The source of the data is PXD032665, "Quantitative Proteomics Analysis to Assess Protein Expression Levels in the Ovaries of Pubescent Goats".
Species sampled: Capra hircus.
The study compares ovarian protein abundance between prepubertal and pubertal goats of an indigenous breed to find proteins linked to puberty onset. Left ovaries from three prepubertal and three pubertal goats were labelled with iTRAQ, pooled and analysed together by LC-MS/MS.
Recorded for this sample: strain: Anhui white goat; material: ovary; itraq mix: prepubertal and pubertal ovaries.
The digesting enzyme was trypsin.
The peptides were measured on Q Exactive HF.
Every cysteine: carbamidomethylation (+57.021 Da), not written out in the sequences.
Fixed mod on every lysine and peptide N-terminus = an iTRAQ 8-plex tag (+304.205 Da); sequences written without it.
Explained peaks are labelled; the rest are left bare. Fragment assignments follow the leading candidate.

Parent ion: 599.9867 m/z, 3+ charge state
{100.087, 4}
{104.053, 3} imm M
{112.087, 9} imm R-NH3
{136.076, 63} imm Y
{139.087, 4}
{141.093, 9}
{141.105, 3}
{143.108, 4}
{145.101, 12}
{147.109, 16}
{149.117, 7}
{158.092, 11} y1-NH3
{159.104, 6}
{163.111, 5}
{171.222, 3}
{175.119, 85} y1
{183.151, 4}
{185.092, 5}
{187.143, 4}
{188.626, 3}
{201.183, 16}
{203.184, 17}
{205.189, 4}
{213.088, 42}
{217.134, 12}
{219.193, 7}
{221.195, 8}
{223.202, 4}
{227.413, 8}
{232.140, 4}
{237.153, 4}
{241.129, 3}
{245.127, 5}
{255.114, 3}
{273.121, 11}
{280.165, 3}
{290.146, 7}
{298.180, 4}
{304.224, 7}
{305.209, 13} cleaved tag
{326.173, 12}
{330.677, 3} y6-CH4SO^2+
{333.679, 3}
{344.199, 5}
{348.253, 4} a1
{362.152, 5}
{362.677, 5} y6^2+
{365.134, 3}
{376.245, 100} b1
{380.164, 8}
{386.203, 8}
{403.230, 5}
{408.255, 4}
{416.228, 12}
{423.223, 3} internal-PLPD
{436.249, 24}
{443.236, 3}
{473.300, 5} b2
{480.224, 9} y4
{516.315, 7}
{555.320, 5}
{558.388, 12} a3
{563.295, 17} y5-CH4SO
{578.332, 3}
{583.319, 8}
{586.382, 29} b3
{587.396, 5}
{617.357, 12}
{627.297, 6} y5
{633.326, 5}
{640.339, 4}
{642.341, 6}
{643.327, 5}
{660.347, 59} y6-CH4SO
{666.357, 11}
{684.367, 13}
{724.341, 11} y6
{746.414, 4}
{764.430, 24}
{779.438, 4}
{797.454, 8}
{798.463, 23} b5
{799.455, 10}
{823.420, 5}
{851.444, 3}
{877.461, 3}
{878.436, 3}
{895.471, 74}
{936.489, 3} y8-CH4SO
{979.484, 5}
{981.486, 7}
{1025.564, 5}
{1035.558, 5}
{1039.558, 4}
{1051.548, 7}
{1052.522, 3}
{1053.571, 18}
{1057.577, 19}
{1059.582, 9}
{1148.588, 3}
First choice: APLPDLYPFGTM(+15.99)R
Confidence: 0.99
Other contenders: none
Mods: oxidation on M12; Elemental formula: C76[13C]7H128N19[15N]O22S; Error: -3.1 ppm; Matched intensity: 42%; Bond coverage: 8 of 12; Protein match: RNA helicase (DDX17, A0A452FIP5); Location: 69-81; Measured neutral mass: 1796.938 Da